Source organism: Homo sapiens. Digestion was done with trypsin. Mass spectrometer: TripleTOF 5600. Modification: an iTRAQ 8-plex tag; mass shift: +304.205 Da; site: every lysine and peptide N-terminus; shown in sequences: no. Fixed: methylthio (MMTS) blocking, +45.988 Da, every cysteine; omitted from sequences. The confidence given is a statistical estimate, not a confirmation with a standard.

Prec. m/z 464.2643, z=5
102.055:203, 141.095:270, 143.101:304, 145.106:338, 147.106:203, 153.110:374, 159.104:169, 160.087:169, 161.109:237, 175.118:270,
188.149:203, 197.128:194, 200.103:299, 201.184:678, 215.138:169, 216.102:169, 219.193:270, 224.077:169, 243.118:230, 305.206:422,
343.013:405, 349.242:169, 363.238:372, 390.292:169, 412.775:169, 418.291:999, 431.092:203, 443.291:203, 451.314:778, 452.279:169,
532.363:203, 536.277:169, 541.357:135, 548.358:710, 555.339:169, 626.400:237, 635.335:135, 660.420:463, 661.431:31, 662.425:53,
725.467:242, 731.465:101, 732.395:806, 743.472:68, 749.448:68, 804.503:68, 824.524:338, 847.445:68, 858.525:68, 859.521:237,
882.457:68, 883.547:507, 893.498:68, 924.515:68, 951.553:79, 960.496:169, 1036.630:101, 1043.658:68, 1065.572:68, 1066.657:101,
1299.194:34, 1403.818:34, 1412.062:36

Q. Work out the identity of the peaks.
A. 175.118: y1 +R, 536.277: y4 +HSH, 635.335: y5 +V, 732.395: y6 +P, 960.496: y8 +ID, 418.291: b1 +L, 660.420: b3 +LE, 731.465: b4 +A, 859.521: b5 +Q, 1043.658: b7 +IA, 951.553: b16-NH3^2, 102.055: immonium E

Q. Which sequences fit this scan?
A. LLEAQIATGGVIDPVHSHR
Posterior probability: 0.99

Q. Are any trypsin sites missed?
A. No missed sites.

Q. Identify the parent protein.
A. Plectin (PLEC, Q15149), residues 2942 to 2960; number of other genes with the same peptide: 1.

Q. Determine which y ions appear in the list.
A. y1, y4, y5, y6 and y8.